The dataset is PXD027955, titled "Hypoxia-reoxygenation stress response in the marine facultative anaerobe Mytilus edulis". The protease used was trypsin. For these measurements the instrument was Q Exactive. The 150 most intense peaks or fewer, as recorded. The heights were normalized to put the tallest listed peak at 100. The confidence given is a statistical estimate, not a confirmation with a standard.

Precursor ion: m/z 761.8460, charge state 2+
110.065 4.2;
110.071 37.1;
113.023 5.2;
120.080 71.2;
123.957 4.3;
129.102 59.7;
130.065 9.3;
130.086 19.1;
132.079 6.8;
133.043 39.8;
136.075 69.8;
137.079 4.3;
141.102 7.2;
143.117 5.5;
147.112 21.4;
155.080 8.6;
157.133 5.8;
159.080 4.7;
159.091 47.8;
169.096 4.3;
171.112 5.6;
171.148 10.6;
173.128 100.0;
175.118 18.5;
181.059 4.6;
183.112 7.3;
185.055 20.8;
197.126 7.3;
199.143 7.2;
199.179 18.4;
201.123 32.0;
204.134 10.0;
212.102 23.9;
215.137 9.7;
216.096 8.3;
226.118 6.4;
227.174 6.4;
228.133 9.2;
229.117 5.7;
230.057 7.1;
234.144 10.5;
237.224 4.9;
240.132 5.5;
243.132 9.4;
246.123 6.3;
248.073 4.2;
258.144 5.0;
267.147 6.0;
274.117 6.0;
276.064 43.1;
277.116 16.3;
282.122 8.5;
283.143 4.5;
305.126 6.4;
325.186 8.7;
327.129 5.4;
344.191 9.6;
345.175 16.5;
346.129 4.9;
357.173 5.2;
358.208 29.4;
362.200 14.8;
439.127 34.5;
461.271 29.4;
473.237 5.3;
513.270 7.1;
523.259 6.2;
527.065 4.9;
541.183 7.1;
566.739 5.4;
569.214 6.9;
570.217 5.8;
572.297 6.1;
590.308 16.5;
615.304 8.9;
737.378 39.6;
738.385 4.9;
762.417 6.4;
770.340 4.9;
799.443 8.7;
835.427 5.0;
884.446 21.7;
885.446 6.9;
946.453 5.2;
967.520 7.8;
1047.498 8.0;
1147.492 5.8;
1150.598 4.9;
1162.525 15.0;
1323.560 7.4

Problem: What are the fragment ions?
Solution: y1 +K = 147.112; y2 +S = 234.144; y3 +Q = 362.200; y4 +V = 461.271; y5 +E = 590.308; y6 +F = 737.378; y7 +F = 884.446; y8 +Y = 1047.498; y9 +D = 1162.525; b2 +SI = 201.123; y1-H2O = 129.102; y1-NH3 = 130.086; y3-H2O = 344.191; y3-NH3 = 345.175; y5-H2O = 572.297; b2-H2O = 183.112; a2 = 173.128; internal QS = 216.096; internal VQ = 228.133; internal EV = 229.117; internal C[Carbamidomethyl]D = 276.064; internal FE = 277.116; internal EVQ = 357.173; internal C[Carbamidomethyl]DY = 439.127; immonium F = 120.080; immonium C(cam) = 133.043; immonium Y = 136.075; immonium Y 13C = 137.079; y6 13C = 738.385; y7 13C = 885.446

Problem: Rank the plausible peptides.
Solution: SIC[Carbamidomethyl]DYFFEVQSK (0.99)